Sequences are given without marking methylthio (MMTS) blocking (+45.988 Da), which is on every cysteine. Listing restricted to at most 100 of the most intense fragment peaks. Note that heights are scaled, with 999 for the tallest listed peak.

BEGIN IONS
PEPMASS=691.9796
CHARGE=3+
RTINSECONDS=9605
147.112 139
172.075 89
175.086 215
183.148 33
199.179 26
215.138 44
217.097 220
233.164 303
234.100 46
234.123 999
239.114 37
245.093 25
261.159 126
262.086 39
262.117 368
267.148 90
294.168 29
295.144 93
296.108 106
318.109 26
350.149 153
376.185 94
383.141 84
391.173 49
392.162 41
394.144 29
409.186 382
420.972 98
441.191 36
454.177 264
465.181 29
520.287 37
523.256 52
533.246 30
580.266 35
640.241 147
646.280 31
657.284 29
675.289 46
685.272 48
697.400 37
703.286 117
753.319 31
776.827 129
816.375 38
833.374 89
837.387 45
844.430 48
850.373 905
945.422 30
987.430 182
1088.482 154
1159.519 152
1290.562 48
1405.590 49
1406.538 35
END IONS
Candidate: NFFLFDMATHPIADASCK (high, 99%)
PTMs: only the fixed ones | Monoisotopic mass: 2072.9158 Da | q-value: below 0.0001 | Protein match: Vacuolar protein sorting-associated protein 74 (VPS74, Q06385) | Residues: 200-217 | Neutral mass: 2072.917 Da | Stretches of unproven order: N1-F2, A13-D14
Fragment annotation: 147.112: y1; 233.164: int(FL-CO); 234.123: a2; 239.114: int(TH); 245.093: b2-NH3; 261.159: int(FL); 262.117: b2; 267.148: int(FF-CO); 295.144: int(FF); 296.108: y2; 318.109: int(DMA); 376.185: int(LFD); 383.141: y3; 391.173: b3-H2O; 392.162: b3-NH3; 394.144: int(FDM); 409.186: b3; 441.191: int(MATH); 454.177: y4; 465.181: int(FDMA); 523.256: int(FLFD); 580.266: y11++; 640.241: y6; 753.319: y7; 776.827: y14++; 833.374: y15++; 837.387: b15-H2O++; 850.373: y8; 987.430: y9; 1088.482: y10; 1159.519: y11; 1290.562: y12; 1405.590: y13

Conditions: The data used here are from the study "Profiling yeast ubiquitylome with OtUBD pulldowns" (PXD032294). The sample originates from Saccharomyces cerevisiae. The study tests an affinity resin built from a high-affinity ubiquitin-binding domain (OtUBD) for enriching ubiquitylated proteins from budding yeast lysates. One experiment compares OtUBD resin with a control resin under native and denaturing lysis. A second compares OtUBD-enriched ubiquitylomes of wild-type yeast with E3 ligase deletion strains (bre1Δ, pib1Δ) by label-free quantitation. Experimental condition: material: whole cell lysate, affinity pulldown eluate; medium: YPD; time: mid-exponential phase. Digestion enzyme: trypsin. Measurements were performed with Q Exactive as the instrument.